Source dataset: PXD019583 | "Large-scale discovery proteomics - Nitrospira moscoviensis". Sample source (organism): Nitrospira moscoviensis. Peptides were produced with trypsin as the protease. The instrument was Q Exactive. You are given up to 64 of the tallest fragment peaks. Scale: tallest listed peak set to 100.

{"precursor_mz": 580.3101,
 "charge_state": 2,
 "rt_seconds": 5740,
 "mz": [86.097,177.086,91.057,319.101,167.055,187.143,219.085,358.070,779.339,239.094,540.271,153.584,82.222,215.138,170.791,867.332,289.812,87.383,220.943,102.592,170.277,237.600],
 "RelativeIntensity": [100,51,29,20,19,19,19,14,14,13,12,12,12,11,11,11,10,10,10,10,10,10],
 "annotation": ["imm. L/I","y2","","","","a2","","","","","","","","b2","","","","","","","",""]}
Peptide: TLLEAAAAELSA, 60%